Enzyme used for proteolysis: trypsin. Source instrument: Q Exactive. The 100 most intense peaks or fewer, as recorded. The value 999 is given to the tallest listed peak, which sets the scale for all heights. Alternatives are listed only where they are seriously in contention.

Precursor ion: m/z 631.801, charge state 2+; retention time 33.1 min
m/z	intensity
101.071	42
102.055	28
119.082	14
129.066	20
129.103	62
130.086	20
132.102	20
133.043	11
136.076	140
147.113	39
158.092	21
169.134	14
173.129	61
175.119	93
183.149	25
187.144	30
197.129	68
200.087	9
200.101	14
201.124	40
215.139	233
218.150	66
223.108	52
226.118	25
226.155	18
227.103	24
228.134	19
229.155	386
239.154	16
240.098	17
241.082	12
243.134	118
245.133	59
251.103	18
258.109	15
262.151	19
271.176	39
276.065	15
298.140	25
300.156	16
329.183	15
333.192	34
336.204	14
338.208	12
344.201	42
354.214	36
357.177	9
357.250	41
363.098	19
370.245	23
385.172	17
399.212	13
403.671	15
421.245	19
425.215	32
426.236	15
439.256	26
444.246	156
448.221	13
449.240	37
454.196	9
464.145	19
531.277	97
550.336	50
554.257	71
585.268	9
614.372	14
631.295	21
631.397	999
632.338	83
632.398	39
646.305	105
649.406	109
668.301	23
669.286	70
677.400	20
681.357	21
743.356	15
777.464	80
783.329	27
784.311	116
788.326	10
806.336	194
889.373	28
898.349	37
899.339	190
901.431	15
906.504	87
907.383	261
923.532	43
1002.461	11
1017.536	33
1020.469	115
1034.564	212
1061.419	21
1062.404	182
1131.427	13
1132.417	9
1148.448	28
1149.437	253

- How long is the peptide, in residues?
  The peptide is 11 residues long.

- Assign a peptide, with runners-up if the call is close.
  ELLTC[+57.0215]DSPEAK (confidence 99%)

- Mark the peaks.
  y1 at 147.113; y2 at 218.150; y4 at 444.246; y5 at 531.277; y6 at 646.305; y7 at 806.336; y7++ at 403.671; y8 at 907.383; y8++ at 454.196; y9 at 1020.469; b2 at 243.134; y1-H2O at 129.103; y1-NH3 at 130.086; y2-NH3 at 201.124; y3-H2O at 329.183; y4-H2O at 426.236; y7-H2O at 788.326; y8-H2O at 889.373; y9-H2O at 1002.461; b3-H2O at 338.208; b4-H2O at 439.256; a1 at 102.055; a2 at 215.139; internal-PEA at 298.140; internal-C[+57.0215]DS at 363.098; internal-SPEA at 385.172; internal-TC[+57.0215]DS at 464.145; imm(C(cam)) at 133.043